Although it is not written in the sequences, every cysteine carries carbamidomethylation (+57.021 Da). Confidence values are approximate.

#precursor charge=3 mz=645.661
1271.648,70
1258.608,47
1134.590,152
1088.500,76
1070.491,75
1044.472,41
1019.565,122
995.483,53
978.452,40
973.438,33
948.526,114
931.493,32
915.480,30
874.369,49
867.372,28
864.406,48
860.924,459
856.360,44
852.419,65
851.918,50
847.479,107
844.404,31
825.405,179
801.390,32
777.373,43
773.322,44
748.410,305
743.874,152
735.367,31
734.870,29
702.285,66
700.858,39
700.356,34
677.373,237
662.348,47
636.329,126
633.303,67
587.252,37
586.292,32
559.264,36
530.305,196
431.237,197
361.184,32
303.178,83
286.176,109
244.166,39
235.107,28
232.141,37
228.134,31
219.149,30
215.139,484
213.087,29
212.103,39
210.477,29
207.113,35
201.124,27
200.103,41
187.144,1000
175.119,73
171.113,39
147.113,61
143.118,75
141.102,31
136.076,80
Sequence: TLAYSGAHDATVAFVQAGR (0.99)
Modified residues: none | Molecular formula: C85H131N25O27 | Monoisotopic mass: 1933.9646 Da | Backbone bonds with an ion: 16 of 18 | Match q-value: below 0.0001
Annotated peaks: {"175.119": "y(1)", "232.141": "y(2)", "303.178": "y(3)", "431.237": "y(4)", "530.305": "y(5)", "677.373": "y(6)", "748.410": "y(7)", "847.479": "y(8)", "948.526": "y(9)", "1019.565": "y(10)", "1134.590": "y(11)", "1271.648": "y(12)", "636.329": "y(12)(2+)", "700.356": "y(14)(2+)", "743.874": "y(15)(2+)", "825.405": "y(16)(2+)", "860.924": "y(17)(2+)", "215.139": "b(2)", "286.176": "b(3)", "801.390": "b(8)", "1088.500": "b(11)", "1258.608": "b(13)", "852.419": "b(17)(2+)", "931.493": "y(9)-NH3", "734.870": "y(15)-H2O(2+)", "735.367": "y(15)-NH3(2+)", "851.918": "y(17)-H2O(2+)", "1070.491": "b(11)-H2O", "187.144": "a(2)", "143.118": "internal-VA-CO", "171.113": "internal-VA", "200.103": "internal-QA", "201.124": "internal-TV", "207.113": "internal-AY-CO", "228.134": "internal-VQ", "235.107": "internal-AY", "136.076": "Y immonium", "700.858": "y(14)(2+) iso1"}

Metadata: Source organism: Cupriavidus necator H16. The sample: strain: H16 (DSM 428); genome: GCA_000009285.2; material: whole cells; setting: chemostat steady state; medium: minimal medium, ammonium limitation (fructose carbon source); dilution rate: 0.25 per hour. The proteins were cleaved with trypsin. Instrument: Q Exactive HF, HCD.